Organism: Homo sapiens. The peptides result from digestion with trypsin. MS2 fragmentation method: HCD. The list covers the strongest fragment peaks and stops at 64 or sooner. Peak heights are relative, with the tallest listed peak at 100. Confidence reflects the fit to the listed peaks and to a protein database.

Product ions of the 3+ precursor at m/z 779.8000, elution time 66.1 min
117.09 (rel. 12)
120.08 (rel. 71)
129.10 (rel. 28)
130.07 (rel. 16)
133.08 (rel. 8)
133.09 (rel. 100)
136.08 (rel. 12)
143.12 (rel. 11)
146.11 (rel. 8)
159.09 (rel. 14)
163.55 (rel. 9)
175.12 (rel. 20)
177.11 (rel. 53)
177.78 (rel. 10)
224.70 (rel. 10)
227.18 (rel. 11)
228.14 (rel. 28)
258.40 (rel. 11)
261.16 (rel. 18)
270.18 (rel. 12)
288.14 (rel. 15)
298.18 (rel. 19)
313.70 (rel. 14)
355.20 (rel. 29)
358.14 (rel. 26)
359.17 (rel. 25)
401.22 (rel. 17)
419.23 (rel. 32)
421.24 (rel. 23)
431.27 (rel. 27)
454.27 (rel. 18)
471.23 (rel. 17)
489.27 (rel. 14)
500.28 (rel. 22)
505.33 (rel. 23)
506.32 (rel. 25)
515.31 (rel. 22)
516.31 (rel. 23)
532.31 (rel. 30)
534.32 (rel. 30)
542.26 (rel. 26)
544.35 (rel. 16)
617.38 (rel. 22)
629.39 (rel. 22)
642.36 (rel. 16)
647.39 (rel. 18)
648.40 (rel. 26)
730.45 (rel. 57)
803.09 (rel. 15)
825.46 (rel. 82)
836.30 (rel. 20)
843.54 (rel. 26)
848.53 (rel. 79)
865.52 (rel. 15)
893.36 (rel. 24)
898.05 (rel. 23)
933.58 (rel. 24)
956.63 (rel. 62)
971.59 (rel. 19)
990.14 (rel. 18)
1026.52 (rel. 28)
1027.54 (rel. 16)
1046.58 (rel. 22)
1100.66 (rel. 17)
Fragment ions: 175.12 is y1 +R, 489.27 is y4 +NLS, 617.38 is y5 +K, 730.45 is y6 +L, 843.54 is y7 +L, 956.63 is y8 +L, 848.53 is y15^2, 898.05 is y16^2 +V, 933.58 is y17^2 +A, 990.14 is y18^2 +L, 228.14 is b3 +VAG, 642.36 is b7, 143.12 is a2
Assignment: VAGMLAVGKEVNLVLLLKNLSR, 90%
Modifications: none; Elemental formula: C105H189N29O28S; Calculated mass: 2336.3978 Da; Explained intensity: 25%; Bond coverage: 11 of 21; Protein: Protein-glutamine gamma-glutamyltransferase E (TGM3, Q08188); Location: 489-510; Species: Homo sapiens; Measured neutral mass: 2336.378 Da; Residues whose order the peaks leave open: V1-G3, G8-V14, N19-S21